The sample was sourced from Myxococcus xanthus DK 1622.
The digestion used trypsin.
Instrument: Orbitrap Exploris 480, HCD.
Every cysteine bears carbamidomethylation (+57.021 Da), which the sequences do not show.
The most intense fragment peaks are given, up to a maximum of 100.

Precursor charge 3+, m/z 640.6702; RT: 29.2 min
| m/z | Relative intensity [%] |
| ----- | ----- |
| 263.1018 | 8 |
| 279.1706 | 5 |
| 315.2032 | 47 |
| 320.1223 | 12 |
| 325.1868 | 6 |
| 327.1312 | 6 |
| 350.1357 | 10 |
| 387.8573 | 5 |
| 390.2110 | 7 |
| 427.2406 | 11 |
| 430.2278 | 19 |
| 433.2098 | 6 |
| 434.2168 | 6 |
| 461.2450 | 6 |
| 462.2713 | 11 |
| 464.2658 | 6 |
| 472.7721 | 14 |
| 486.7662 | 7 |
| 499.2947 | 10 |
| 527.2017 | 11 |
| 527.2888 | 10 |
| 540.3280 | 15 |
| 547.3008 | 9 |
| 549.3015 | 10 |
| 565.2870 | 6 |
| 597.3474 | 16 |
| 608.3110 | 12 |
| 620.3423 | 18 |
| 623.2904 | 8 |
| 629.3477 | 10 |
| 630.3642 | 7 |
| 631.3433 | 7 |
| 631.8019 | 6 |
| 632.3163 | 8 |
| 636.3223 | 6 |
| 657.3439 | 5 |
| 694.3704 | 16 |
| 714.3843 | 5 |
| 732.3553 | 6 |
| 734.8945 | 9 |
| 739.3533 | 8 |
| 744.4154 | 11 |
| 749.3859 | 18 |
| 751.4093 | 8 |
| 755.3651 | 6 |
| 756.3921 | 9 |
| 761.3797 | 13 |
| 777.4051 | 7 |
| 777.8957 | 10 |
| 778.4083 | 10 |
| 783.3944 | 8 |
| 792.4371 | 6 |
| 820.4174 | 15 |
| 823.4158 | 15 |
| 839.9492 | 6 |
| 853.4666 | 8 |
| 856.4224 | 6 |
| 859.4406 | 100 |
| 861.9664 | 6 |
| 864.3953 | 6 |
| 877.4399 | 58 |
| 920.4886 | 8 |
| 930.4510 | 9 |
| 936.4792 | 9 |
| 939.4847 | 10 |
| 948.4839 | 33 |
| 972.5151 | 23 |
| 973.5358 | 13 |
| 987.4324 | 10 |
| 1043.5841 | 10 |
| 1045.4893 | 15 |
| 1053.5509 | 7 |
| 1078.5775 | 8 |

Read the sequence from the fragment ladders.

The precursor appears at m/z 640.6702 with charge 3+; its neutral mass is 1918.989 Da.

y ladder from the C-terminus, baseline water + proton = 19.018:
y? 315.2032: +296.1854 = a stretch that the mass alone does not identify
y? 462.2713: +147.0681 = F
y? 549.3015: +87.0302 = S
y? 620.3423: +71.0408 = A
y? 749.3859: +129.0436 = E
y? 820.4174: +71.0315 = A
y? 877.4399: +57.0225 = G
y? 948.4839: +71.0440 = A
Mass difference, last y ion to MH+: 971.51 = a stretch that the mass alone does not identify

b series, reading in from the N-terminus, initial value a proton (1.007):
b? 427.2406: +426.2333 = a stretch that the mass alone does not identify
b? 540.3280: +113.0874 = L/I
b? 597.3474: +57.0194 = G
b? 744.4154: +147.0680 = F
b? 859.4406: +115.0252 = D
b? 972.5151: +113.0745 = L/I

Together the steps give [gap 426.2333]LGFDLAGAEASF[gap 296.1854], with each open stretch written as its mass. Mass does not tell L from I, so L stands for either.

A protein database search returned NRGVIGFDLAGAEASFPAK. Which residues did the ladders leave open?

426.2333 Da is NRGV, whose residues add up to 426.234.
296.1854 Da is PAK, whose residues add up to 296.185.
Whole peptide: calculated 1918.990 Da, measured 1918.989.

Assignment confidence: 0.99
Annotated peaks: 859.4406 is b8; 877.4399 is y9; 315.2032 is y3; 948.4839 is y10; 972.5151 is b9; 430.2278 is b8++; 620.3423 is y6; 749.3859 is y7; 597.3474 is b6; 540.3280 is b5; 820.4174 is y8; 320.1223 is int(GFD); 427.2406 is b4; 744.4154 is b7; 462.2713 is y4; 549.3015 is y5; 263.1018 is int(FD); 486.7662 is b9++; 433.2098 is int(IGFD); 732.3553 is y7-NH3